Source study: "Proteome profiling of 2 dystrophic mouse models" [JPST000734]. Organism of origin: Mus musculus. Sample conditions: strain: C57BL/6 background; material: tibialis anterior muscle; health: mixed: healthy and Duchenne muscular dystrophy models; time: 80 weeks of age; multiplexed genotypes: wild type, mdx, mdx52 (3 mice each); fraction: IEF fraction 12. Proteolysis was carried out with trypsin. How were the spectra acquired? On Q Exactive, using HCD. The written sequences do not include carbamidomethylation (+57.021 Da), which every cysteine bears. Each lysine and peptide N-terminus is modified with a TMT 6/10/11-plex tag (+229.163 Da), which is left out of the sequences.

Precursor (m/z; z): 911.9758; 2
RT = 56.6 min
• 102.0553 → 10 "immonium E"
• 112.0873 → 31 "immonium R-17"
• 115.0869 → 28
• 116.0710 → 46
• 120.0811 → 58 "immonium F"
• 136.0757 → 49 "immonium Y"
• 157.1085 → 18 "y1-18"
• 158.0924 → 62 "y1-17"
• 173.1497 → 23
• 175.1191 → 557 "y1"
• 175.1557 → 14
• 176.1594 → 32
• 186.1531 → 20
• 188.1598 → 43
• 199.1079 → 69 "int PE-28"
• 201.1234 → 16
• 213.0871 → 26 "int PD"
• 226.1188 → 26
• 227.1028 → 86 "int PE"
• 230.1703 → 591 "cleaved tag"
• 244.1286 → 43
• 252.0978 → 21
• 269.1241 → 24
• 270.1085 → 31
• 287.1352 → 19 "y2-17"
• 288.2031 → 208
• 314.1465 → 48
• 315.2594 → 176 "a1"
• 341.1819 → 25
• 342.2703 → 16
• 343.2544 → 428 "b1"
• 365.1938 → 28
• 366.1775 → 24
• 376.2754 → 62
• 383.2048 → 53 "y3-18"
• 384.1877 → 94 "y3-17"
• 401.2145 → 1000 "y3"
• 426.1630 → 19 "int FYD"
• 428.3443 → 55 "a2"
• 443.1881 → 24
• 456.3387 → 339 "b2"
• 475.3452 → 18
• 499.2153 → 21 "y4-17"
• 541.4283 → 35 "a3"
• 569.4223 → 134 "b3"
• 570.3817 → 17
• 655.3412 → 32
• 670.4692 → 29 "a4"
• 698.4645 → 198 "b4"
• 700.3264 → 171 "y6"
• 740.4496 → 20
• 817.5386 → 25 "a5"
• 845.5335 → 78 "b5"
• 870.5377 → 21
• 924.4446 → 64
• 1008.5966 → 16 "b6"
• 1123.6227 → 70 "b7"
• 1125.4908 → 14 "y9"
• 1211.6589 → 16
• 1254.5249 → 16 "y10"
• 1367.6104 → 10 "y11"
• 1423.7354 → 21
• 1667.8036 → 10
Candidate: LLIEFYDSPDPER - 0.99
Modified residues: only the fixed ones; Chemical formula: C81[13C]4H128N17[15N]O26; Matched intensity: 82%; Bond coverage: 9 of 12; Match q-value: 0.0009; Organism: Mus musculus; Order not shown by the fragments: S8-D10, P11-E12